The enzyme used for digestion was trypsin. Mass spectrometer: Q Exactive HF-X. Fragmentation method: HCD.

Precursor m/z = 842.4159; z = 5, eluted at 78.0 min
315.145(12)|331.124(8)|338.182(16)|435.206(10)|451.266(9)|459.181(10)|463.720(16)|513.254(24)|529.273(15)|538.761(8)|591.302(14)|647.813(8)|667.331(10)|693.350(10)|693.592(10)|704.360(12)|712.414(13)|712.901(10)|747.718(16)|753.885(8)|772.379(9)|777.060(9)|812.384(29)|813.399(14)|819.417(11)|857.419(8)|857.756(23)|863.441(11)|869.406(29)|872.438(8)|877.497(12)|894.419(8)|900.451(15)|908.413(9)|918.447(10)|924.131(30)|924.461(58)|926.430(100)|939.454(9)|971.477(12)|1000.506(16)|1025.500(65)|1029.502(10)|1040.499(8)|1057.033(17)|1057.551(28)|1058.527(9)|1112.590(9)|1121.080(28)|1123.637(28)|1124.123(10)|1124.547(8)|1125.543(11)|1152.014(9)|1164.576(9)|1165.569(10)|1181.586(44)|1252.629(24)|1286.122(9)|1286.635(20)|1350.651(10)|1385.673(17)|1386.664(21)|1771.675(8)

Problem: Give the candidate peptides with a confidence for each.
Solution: {"LSHILEMDHFALVVHEQIQSQDQAWAGVVGGPADHSTGK": "high, 99%"}

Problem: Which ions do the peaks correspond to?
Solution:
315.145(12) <int WAG>|331.124(8) <int SQD>|338.182(16) <b3>|435.206(10) <y9 2+>|451.266(9) <b4>|459.181(10) <int QSQD>|463.720(16) <y10 2+>|513.254(24) <y11 2+>|529.273(15) <y5>|538.761(8) <b9 2+>|591.302(14) <y13 2+>|647.813(8) <b11 2+>|667.331(10) <b17 3+>|693.350(10) <unknown>|693.592(10) <unknown>|704.360(12) <b12 2+>|712.414(13) <unknown>|712.901(10) <unknown>|747.718(16) <b19 3+>|753.885(8) <b13 2+>|772.379(9) <unknown>|777.060(9) <unknown>|812.384(29) <y8>|813.399(14) <unknown>|819.417(11) <y17 2+>|857.419(8) <unknown>|857.756(23) <b22 3+>|863.441(11) <unknown>|869.406(29) <y9>|872.438(8) <unknown>|877.497(12) <unknown>|894.419(8) <unknown>|900.451(15) <b23 3+>|908.413(9) <y10-H2O>|918.447(10) <unknown>|924.131(30) <b24 3+>|924.461(58) <b24 3+ 13C>|926.430(100) <y10>|939.454(9) <b8>|971.477(12) <unknown>|1000.506(16) <b17 2+>|1025.500(65) <y11>|1029.502(10) <unknown>|1040.499(8) <unknown>|1057.033(17) <b18 2+>|1057.551(28) <unknown>|1058.527(9) <b9-H2O>|1112.590(9) <unknown>|1121.080(28) <b19 2+>|1123.637(28) <unknown>|1124.123(10) <unknown>|1124.547(8) <unknown>|1125.543(11) <unknown>|1152.014(9) <unknown>|1164.576(9) <b20 2+>|1165.569(10) <unknown>|1181.586(44) <y13>|1252.629(24) <y14>|1286.122(9) <b22 2+>|1286.635(20) <b22 2+ 13C>|1350.651(10) <unknown>|1385.673(17) <b24 2+>|1386.664(21) <unknown>|1771.675(8) <unknown>